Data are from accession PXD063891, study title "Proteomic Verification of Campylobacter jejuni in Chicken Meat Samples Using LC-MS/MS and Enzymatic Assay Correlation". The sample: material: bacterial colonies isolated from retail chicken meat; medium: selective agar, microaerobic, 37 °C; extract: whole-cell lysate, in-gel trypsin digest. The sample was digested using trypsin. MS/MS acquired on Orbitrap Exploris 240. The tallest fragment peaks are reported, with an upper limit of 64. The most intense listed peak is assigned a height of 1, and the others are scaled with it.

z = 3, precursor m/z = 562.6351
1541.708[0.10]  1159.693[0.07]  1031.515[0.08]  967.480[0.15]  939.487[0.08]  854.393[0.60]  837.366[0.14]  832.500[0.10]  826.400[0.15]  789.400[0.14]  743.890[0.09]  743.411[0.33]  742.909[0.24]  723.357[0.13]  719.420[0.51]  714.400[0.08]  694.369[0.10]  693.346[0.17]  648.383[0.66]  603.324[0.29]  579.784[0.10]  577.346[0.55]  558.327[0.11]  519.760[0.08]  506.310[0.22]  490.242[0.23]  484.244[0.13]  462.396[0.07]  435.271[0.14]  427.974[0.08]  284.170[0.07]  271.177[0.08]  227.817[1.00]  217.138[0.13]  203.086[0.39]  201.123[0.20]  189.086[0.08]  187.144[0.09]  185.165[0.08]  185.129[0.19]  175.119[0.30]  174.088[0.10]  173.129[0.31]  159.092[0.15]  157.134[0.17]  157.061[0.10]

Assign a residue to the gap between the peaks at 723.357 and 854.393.
The residue matching the gap of 131.036 is methionine (M), residue mass 131.040.

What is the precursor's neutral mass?
Take the m/z, subtract 1.00728, multiply what remains by 3, and you get 1684.883 Da.

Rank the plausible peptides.
NSGPRPGGMLAAAAFLR
Confidence: secure, 99%

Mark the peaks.
y1 at 175.119 | y3 at 435.271 | y4 at 506.310 | y5 at 577.346 | y6 at 648.383 | y7 at 719.420 | y8 at 832.500 | y14(2+) at 714.400 | y15(2+) at 742.909 | b8 at 723.357 | b9 at 854.393 | b10 at 967.480 | b10(2+) at 484.244 | b11(2+) at 519.760 | y2-NH3 at 271.177 | b9-NH3 at 837.366 | a2 at 174.088 | a9 at 826.400 | a10 at 939.487 | int(LA-CO) at 157.134 | int(LA) at 185.129 | y15(2+) 13C at 743.411

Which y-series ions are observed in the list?
y1, y3, y4, y5, y6, y7, y8, y14 and y15.

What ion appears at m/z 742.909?
m/z 742.909 is assigned as y15(2+), that is, the last 15 residues (GPRPGGMLAAAAFLR), charge 2+.

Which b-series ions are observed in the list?
b8, b9, b10 and b11.